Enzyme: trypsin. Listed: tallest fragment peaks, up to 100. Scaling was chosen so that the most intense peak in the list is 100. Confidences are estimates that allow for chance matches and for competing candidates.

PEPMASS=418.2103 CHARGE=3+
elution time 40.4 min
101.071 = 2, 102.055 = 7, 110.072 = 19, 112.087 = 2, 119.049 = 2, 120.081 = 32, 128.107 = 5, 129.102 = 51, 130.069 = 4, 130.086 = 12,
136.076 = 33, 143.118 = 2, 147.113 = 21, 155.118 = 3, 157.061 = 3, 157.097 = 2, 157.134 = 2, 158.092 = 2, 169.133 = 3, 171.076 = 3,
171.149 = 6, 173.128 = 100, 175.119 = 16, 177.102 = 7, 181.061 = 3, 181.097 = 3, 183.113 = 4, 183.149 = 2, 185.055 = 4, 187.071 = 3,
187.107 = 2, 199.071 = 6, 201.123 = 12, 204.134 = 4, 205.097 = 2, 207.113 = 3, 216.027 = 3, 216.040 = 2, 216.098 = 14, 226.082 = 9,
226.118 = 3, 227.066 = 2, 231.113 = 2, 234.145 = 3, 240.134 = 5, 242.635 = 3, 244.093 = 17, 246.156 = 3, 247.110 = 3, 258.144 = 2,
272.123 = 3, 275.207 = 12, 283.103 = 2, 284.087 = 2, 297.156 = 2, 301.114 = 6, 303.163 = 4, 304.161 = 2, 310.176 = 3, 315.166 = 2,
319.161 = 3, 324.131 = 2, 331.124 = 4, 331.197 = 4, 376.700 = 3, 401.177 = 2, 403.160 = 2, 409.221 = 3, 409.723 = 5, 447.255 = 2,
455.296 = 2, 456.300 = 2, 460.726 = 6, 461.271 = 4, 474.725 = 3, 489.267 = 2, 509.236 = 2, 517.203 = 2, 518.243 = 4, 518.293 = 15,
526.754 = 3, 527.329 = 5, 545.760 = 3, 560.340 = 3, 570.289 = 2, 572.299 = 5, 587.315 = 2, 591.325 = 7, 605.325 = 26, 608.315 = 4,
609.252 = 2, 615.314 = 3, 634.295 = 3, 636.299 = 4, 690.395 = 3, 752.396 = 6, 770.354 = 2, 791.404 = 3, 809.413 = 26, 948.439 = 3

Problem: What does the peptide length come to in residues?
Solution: 12 residues in total.

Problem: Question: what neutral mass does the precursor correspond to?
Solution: Evaluating 3 × (m/z − 1.00728) gives 1251.609 Da.

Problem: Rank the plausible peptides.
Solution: {"SLNEGFSGGEKK": "very strong, 99%"}

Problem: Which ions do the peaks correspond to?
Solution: Imm-E at 102.055; Imm-F at 120.081; y1-H2O at 129.102; y1-NH3 at 130.086; y1 at 147.113; a2 at 173.128; internal GF-CO at 177.102; b2-H2O at 183.113; internal EG at 187.071; b2 at 201.123; internal GF at 205.097; internal NE-CO at 216.098; internal NE-H2O at 226.082; internal EK-H2O at 240.134; internal NE at 244.093; internal EK at 258.144; y2 at 275.207; internal NEG-H2O at 283.103; b3-H2O at 297.156; internal NEG at 301.114; y6++ at 303.163; b3 at 315.166; internal SGGE at 331.124; y7++ at 376.700; y9-H2O++ at 460.726; y4 at 461.271; y10-NH3++ at 518.243; y5 at 518.293; y10++ at 526.754; y6-H2O at 587.315; y6 at 605.325; y7 at 752.396; y8-H2O at 791.404; y8 at 809.413

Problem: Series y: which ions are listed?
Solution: y1, y2, y4, y5, y6, y7, y8 and y10.

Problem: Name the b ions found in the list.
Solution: b2 and b3.

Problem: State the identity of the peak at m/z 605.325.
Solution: It is y6 at m/z 605.325: the last 6 residues (SGGEKK), charge 1+.

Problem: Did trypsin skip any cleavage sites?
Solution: The missed-cleavage count is 1, with no cut after K11.